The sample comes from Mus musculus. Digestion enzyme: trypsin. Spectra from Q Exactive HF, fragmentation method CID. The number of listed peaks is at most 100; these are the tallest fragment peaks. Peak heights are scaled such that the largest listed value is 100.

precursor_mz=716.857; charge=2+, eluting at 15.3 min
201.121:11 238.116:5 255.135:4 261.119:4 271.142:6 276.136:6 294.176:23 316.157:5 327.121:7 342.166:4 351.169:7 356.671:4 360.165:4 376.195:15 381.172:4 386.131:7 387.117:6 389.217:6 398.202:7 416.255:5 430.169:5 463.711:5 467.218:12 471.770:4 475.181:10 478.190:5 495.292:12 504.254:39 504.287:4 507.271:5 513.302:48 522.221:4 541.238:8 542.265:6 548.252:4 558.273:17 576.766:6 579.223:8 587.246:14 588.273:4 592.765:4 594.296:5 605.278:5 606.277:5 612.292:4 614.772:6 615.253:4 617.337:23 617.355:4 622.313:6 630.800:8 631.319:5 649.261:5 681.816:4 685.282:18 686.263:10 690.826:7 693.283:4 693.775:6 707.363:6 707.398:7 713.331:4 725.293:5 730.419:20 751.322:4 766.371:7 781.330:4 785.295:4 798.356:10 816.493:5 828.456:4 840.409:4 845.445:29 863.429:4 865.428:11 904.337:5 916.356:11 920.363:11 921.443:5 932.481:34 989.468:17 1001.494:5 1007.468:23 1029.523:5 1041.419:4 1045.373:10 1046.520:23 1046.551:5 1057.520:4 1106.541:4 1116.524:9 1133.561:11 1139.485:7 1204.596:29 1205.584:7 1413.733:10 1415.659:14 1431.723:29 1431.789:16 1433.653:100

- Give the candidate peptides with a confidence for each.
  EVASNSDLIQSNR [secure]

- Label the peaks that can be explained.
  y4 at 504.254 | y8 at 932.481 | y7 at 845.445 | y11 at 1204.596 | y5 at 617.337 | y9 at 1046.520 | y6 at 730.419 | b7-18 at 685.282 | y10-18^2 at 558.273 | y3 at 376.195 | a2 at 201.121 | y10 at 1133.561 | b7-17 at 686.263 | b8-18 at 798.356 | y10-17 at 1116.524 | a10 at 1029.523 | y11-17^2 at 594.296 | b10 at 1057.520 | b6 at 588.273

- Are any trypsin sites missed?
  No site was missed.

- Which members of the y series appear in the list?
  y3, y4, y5, y6, y7, y8, y9, y10 and y11.